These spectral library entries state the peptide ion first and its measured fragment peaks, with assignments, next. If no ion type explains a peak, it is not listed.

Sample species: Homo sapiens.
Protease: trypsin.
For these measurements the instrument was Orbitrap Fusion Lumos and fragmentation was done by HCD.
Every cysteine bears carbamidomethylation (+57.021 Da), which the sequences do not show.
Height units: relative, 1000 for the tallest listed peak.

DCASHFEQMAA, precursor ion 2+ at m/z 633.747
110.071 : 100 [immonium H]
120.081 : 217 [immonium F]
133.043 : 69 [immonium C(cam)]
143.082 : 124 [y2-H2O]
161.092 : 270 [y2]
276.065 : 162 [b2]
488.184 : 179 [b8++]
542.235 : 58 [internal HFEQ]
543.197 : 67 [a5]
553.184 : 59 [b5-H2O]
571.193 : 162 [b5]
718.263 : 194 [b6]
847.305 : 418 [b7]
947.371 : 91 [a8]
957.350 : 62 [b8-H2O]
975.363 : 1000 [b8]
1106.401 : 156 [b9]
Confidence in the match: firm

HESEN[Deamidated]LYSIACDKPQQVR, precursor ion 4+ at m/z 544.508
110.071 : 87 [immonium H]
133.043 : 73 [immonium C(cam)]
136.076 : 836 [immonium Y]
173.129 : 219 [internal SI-CO]
175.119 : 188 [y1]
201.124 : 139 [internal SI]
223.108 : 91 [internal YS-CO]
226.119 : 149 [internal PQ]
232.075 : 72 [internal AC]
239.114 : 59 [a2]
244.129 : 105 [internal DK]
251.103 : 78 [internal YS]
267.109 : 271 [b2]
276.065 : 77 [internal CD]
347.102 : 105 [internal ACD]
378.230 : 80 [y6++]
404.160 : 62 [internal CDK]
432.193 : 1000 [internal SIAC]
435.744 : 61 [y7++]
483.184 : 139 [b4]
515.759 : 363 [y8++]
551.278 : 875 [y9++]
580.198 : 67 [b5-H2O]
598.211 : 654 [b5]
607.820 : 242 [y10++]
627.358 : 934 [y5]
651.341 : 468 [y11++]
683.300 : 121 [a6]
693.285 : 116 [b6-H2O]
711.295 : 681 [b6]
732.868 : 232 [y12++]
755.453 : 211 [y6]
766.327 : 142 [b13-NH3++]
870.481 : 201 [y7]
874.357 : 104 [b7]
943.381 : 154 [b8-H2O]
961.389 : 70 [b8]
1030.512 : 127 [y8]
1101.548 : 112 [y9]
Confidence in the match: firm

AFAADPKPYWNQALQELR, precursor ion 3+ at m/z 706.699
120.081 : 595 [immonium F]
136.076 : 43 [immonium Y]
143.082 : 39 [internal AA]
159.092 : 117 [immonium W]
175.119 : 127 [y1]
191.118 : 1000 [a2]
213.087 : 37 [internal DP]
219.113 : 728 [b2]
226.155 : 550 [internal PK]
233.129 : 62 [internal PY-CO]
243.109 : 38 [internal NQ]
258.109 : 117 [internal QE]
261.123 : 71 [internal PY]
288.203 : 179 [y2]
290.150 : 358 [b3]
341.182 : 76 [internal DPK]
361.187 : 56 [b4]
405.177 : 53 [internal FAAD]
417.246 : 104 [y3]
447.203 : 59 [internal PYW]
476.214 : 79 [b5]
486.272 : 45 [y8++]
528.279 : 39 [y4-NH3]
545.305 : 276 [y4]
561.245 : 47 [internal PYWN]
658.389 : 438 [y5]
672.351 : 94 [internal PKPYW]
689.302 : 47 [internal PYWNQ]
700.853 : 83 [y11-NH3++]
701.355 : 85 [y11-NH3++ isotope]
709.366 : 322 [y11++]
729.426 : 517 [y6]
764.904 : 35 [y12-NH3++]
773.414 : 97 [y12++]
786.395 : 80 [internal PKPYWN]
813.427 : 142 [y13-NH3++]
821.940 : 553 [y13++]
822.441 : 647 [y13++ isotope]
840.462 : 53 [y7-NH3]
857.486 : 196 [y7]
941.978 : 38 [y16-NH3++]
950.491 : 115 [y16++]
950.992 : 157 [y16++ isotope]
961.482 : 46 [b9]
971.529 : 219 [y8]
1157.607 : 126 [y9]
1320.672 : 49 [y10]
1400.698 : 89 [y11-NH3]
1417.724 : 571 [y11]
Confidence in the match: firm

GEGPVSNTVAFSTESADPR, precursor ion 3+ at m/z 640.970
120.081 : 172 [immonium F]
127.087 : 24 [internal GP-CO]
155.082 : 34 [internal GP]
159.077 : 34 [a2]
175.119 : 80 [y1]
187.072 : 40 [b2]
203.103 : 17 [internal TE-CO]
231.098 : 22 [internal TE]
244.093 : 18 [b3]
254.150 : 19 [internal GPV]
255.145 : 53 [y2-NH3]
272.172 : 1000 [y2]
341.182 : 16 [internal GPVS]
398.204 : 16 [internal PVSN]
412.223 : 16 [a5]
422.204 : 18 [b5-H2O]
440.215 : 36 [b5]
458.236 : 19 [y4]
545.269 : 110 [y5]
674.312 : 74 [y6]
724.329 : 29 [b8-H2O]
741.355 : 25 [y14++]
775.360 : 66 [y7]
823.396 : 19 [b9-H2O]
841.405 : 21 [b9]
862.392 : 75 [y8]
894.435 : 33 [b10-H2O]
912.447 : 51 [b10]
1009.459 : 30 [y9]
1080.488 : 30 [y10]
Confidence in the match: firm